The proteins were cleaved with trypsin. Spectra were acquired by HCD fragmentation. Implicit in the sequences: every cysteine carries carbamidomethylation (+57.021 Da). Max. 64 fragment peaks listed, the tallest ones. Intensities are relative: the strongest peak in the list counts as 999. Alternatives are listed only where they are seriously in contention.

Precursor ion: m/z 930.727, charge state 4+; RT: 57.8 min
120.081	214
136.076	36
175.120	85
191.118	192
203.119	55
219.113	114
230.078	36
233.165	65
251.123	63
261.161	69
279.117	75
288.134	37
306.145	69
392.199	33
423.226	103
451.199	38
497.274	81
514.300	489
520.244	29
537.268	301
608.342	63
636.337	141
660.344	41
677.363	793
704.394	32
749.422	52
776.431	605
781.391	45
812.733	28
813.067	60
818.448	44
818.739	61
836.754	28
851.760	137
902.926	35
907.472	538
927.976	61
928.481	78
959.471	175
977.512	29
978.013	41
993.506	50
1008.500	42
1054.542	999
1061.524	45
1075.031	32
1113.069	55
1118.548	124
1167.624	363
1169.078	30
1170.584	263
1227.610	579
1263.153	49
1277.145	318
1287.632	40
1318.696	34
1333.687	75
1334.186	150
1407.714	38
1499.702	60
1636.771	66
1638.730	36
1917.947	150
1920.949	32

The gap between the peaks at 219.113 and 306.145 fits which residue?
A difference of 87.032 is observed; it matches serine (S), residue mass 87.032.

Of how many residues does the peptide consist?
The peptide is 32 residues long.

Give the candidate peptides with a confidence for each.
AFSYMGFEVVRPDHPALPPLDNVIFMVYPLER (confidence 0.99)

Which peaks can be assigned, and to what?
F immonium 120.081, Y immonium 136.076, y1 175.120, a2 191.118, b2 219.113, internal DN 230.078, internal IF-28 233.165, internal FM-28 251.123, internal IF 261.161, internal FM 279.117, b3-18 288.134, b3 306.145, internal IFM 392.199, internal PPLD 423.226, b4-18 451.199, y4-17 497.274, y4 514.300, internal PPLDN 537.268, internal PPLDNV 636.337, y5-17 660.344, y5 677.363, y6 776.431, b22^3+ 818.739, b23^3+ 851.760, b16^2+ 902.926, y7 907.472, b17^2+ 959.471, y8 1054.542, b20^2+ 1113.069, y9 1167.624, b21^2+ 1170.584, b22^2+ 1227.610, b23^2+ 1277.145, b11 1287.632, b24^2+ 1333.687, b24^2+ 13C 1334.186, b13 1499.702, b14 1636.771, b17 1917.947

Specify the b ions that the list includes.
b2, b3, b11, b13, b14, b16, b17, b20, b21, b22, b23 and b24.

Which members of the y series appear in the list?
y1, y4, y5, y6, y7, y8 and y9.

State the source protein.
Ornithine decarboxylase antizyme 3 (OAZ3, Q9UMX2), residues 194 to 225.